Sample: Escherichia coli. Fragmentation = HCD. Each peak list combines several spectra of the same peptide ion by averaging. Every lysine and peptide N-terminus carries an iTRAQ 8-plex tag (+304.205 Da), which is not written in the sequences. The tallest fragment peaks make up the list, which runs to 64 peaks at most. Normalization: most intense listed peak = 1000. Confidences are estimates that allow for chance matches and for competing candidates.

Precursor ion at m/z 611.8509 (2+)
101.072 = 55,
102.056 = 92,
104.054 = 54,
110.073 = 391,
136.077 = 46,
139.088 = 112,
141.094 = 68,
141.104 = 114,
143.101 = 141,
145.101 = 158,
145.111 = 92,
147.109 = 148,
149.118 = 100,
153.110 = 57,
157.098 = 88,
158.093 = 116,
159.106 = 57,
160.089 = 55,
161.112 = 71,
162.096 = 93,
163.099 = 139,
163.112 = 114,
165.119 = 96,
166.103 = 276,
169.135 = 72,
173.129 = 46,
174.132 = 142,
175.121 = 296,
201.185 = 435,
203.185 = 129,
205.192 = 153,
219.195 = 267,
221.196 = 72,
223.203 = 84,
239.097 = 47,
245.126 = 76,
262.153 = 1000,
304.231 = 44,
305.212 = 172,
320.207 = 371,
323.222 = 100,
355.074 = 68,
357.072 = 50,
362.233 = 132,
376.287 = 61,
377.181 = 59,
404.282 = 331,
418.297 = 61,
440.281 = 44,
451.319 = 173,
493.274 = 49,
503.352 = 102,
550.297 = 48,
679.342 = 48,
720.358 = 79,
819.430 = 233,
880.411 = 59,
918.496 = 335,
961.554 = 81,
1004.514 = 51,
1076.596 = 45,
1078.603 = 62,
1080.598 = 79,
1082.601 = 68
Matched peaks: y1 +R at 175.121, y2 +S at 262.153, y3 +D at 377.181, y6 +TLE at 720.358, y7 +V at 819.430, b1 +V at 404.282, b2 +V at 503.352, b6 at 961.554, y1-NH3 at 158.093, y2-NH3 at 245.126, a1 at 376.287, imm(E) at 102.056, tag ion at 305.212
Likeliest peptide: VVTLEDSR, 0.99
Theoretical neutral mass: 1221.6872 Da | Matched intensity: 31% | Backbone bonds with an ion: 5 of 7 | Source protein: Uncharacterized protein YggN (yggN, P0ADS9) | Taxon: Escherichia coli | Order not fixed by the main ion series: T3-E5